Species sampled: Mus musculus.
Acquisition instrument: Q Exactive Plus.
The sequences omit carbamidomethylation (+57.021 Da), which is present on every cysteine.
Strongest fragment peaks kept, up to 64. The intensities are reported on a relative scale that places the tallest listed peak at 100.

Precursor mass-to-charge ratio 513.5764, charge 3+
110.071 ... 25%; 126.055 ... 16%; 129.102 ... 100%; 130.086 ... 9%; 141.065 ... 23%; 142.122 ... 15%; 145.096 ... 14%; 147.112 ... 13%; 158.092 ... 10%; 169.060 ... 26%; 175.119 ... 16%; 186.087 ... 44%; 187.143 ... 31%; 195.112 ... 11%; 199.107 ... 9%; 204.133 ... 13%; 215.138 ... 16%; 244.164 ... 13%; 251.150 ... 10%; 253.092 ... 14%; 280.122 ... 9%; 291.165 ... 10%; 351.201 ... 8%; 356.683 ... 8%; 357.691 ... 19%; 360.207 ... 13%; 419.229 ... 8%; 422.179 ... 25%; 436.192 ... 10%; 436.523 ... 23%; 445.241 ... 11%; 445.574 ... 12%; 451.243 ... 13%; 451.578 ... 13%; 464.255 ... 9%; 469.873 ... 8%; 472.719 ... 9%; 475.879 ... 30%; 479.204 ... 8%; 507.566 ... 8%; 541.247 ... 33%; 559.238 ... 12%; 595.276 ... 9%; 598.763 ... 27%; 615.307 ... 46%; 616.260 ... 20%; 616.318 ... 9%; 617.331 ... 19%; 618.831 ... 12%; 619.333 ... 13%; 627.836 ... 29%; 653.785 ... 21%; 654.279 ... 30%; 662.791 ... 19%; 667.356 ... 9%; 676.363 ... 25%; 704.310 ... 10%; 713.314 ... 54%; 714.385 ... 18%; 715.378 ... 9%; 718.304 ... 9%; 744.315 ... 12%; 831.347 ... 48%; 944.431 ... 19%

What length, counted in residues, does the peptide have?
Peptide length = 13 residues.

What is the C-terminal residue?
Arginine, R.

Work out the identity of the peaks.
y1 (175.12); y3 (422.18); y4 (559.24); y4^2 (280.12); y5 (616.26); y6 (744.32); y7 (831.35); y8 (944.43); y8^2 (472.72); y9^2 (541.25); y10^2 (598.76); y11^2 (662.79); y12^2 (713.31); y12^3 (475.88); b2 (215.14); b5 (595.28); y1-NH3 (158.09); y11-H2O^2 (653.79); y11-NH3^2 (654.28); y12-H2O^2 (704.31); a2 (187.14); prec-H2O^3 (507.57); Imm-H (110.07)

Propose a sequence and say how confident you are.
1) LTQDHLSQGHCSR [very strong, 99%]